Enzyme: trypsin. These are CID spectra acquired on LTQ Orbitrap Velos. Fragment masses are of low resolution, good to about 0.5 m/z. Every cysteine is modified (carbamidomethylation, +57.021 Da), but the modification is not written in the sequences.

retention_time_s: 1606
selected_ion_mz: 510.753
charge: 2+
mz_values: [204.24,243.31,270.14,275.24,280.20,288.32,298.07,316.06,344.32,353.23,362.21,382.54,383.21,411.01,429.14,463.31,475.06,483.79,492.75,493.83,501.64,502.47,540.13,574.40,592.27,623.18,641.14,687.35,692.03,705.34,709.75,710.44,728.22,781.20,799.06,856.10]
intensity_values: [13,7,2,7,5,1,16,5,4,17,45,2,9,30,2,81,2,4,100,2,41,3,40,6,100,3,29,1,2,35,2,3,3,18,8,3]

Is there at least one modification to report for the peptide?
No modifications to list.

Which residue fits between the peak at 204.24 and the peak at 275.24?
Observed 71.00, residue mass 71.04, matched to alanine (A).

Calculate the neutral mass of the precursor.
The m/z less the proton mass (1.00728), all multiplied by 2, is 1019.491 Da.

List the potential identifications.
EWIETSAGK
Estimated probability: 99%

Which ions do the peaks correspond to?
* 592.27 = y_6
* 463.31 = y_5
* 362.21 = y_4
* 501.64 = p-H2O(2+)
* 705.34 = y_7
* 641.14 = b_5-H2O
* 353.23 = y_7(2+)
* 298.07 = b_2-H2O
* 204.24 = y_2
* 275.24 = y_3
* 574.40 = y_6-H2O
* 316.06 = b_2
* 728.22 = b_6-H2O
* 429.14 = b_3
* 687.35 = y_7-H2O

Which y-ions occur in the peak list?
y2, y3, y4, y5, y6 and y7.